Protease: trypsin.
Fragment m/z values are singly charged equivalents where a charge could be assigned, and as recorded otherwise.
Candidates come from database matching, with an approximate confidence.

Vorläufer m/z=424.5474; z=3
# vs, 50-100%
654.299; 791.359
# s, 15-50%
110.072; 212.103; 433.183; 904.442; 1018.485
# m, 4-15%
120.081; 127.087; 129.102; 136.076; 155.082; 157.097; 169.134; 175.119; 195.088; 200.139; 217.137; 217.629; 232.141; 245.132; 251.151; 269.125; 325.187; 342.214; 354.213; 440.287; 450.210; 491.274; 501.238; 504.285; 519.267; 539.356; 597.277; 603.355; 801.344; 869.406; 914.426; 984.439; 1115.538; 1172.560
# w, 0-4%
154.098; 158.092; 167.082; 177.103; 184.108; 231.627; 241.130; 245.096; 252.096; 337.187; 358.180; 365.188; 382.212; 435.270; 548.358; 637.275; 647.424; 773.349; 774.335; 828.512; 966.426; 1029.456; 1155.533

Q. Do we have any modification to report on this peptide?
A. Modified: yes (dioxidation on W9).

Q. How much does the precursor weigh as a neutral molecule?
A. 1270.620 Da, found by subtracting 1.00728 from the m/z and multiplying the difference by 3.

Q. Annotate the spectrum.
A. 110.072 = H immonium, 120.081 = F immonium, 127.087 = internal GP-CO, 129.102 = a2, 155.082 = internal GP, 157.097 = b2, 158.092 = y1-NH3, 175.119 = y1, 184.108 = internal PN-CO, 195.088 = internal HG, 212.103 = internal PN, 232.141 = y2, 251.151 = internal LH, 269.125 = internal GPN, 325.187 = internal PNL, 382.212 = internal GPNL, 433.183 = y3-NH3, 450.210 = y3, 501.238 = y8-NH3^2, 519.267 = internal PNLHG, 597.277 = y4, 637.275 = y5-NH3, 654.299 = y5, 774.335 = y6-NH3, 791.359 = y6, 904.442 = y7, 1018.485 = y8, 1115.538 = y9, 1155.533 = y10-NH3, 1172.560 = y10

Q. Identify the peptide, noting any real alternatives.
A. VGPNLHGFW[+31.9898]GR (confidence 90%)

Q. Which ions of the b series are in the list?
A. b2.

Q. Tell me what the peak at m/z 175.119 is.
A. m/z 175.119 is labelled y1, which refers to the last residue (R), charge 1+.